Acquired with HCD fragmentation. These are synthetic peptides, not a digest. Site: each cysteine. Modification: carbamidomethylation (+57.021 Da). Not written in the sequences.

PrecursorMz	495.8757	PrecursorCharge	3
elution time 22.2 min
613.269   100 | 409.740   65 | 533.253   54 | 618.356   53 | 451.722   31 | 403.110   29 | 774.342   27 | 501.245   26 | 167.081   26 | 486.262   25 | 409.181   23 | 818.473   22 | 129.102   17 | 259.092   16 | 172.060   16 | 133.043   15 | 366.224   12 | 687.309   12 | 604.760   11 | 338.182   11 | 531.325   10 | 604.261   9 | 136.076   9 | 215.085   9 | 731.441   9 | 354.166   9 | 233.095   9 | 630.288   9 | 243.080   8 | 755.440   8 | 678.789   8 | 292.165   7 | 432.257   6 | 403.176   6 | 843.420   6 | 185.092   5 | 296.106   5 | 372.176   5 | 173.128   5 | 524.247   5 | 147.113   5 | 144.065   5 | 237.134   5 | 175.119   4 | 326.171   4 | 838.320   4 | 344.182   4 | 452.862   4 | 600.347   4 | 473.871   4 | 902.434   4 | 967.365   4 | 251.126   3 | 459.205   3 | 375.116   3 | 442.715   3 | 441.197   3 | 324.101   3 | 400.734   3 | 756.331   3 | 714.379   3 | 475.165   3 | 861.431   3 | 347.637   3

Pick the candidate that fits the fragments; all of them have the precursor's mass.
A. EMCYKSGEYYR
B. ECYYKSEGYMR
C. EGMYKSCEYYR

Candidate A.

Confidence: almost certain, 99%
Assignments: y9++ at 613.269 | y8++ at 533.253 | y7++ at 451.722 | b3-H2O at 403.110 | y6 at 774.342 | y3 at 501.245 | y9+++ at 409.181 | imm. C(cam) at 133.043 | y5 at 687.309 | y9-NH3++ at 604.760 | y2 at 338.182 | y9-H2O++ at 604.261 | imm. Y at 136.076 | a2 at 233.095 | y4 at 630.288 | b2-H2O at 243.080 | y10++ at 678.789 | internal YK at 292.165 | internal CY-CO at 296.106 | y8-H2O++ at 524.247 | y1 at 175.119 | b7-H2O at 838.320 | y10+++ at 452.862 | y7 at 902.434 | b8-H2O at 967.365 | y3++ at 251.126 | y7-H2O++ at 442.715 | internal CY at 324.101 | y6-H2O at 756.331 | b5-H2O++ at 347.637